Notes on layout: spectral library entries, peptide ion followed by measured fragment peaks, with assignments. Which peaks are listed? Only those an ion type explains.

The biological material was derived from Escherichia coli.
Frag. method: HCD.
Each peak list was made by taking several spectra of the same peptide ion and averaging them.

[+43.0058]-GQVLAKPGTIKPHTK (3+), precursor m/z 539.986
(101.072 9) = imm. Q
(110.072 9) = imm. H
(129.103 100) = y1-H2O+
(130.087 6) = y1-NH3+
(147.113 9) = y1+
(157.134 5) = LA-CO internal
(185.129 4) = LA internal
(185.165 8) = VL-CO internal
(200.140 29) = AK internal
(201.100 10) = a2+
(212.067 3) = b2-NH3+
(213.160 9) = VL internal
(229.094 49) = b2+
(235.119 9) = PH internal
(248.161 8) = y2+
(256.129 3) = PGT internal
(284.197 4) = VLA internal
(300.167 5) = a3+
(311.135 5) = b3-NH3+
(313.224 3) = LAK internal
(328.162 16) = b3+
(369.214 3) = PGTI internal
(385.220 3) = y3+
(441.247 3) = b4+
(464.262 6) = y4-H2O+
(480.786 11) = y9-H2O++
(482.273 26) = y4+
(489.791 28) = y9++
(497.309 6) = PGTIK internal
(544.833 5) = y10-H2O++
(553.839 13) = y10++
(580.351 3) = y11-H2O++
(589.357 11) = y11++
(610.368 5) = y5+
(636.893 5) = y12-H2O++
(645.899 18) = y12++
(686.427 3) = y13-H2O++
(695.433 13) = y13++
(723.452 3) = y6+
(881.521 5) = y8+
(960.563 10) = y9-H2O+
(978.574 59) = y9+
Confidence in the match: 99%

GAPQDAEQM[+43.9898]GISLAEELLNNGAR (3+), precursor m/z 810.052
(104.053 7) = imm. M
(172.071 10) = NG internal
(175.120 36) = y1+
(201.087 26) = AE internal
(226.118 39) = b3+
(259.090 9) = EE internal
(303.178 20) = y3+
(330.126 8) = AEE internal
(341.144 42) = PQD internal
(417.220 19) = y4+
(514.234 11) = y5-NH3+
(523.218 8) = b6-NH3+
(531.262 100) = y5+
(541.226 21) = PQDAE internal
(644.349 80) = y6+
(669.273 35) = b7+
(757.433 43) = y7+
(886.467 46) = y8+
(998.488 9) = y9-NH3+
(1015.518 65) = y9+
(1086.550 71) = y10+
(1199.629 19) = y11+
(1286.659 21) = y12+
Confidence in the match: 99%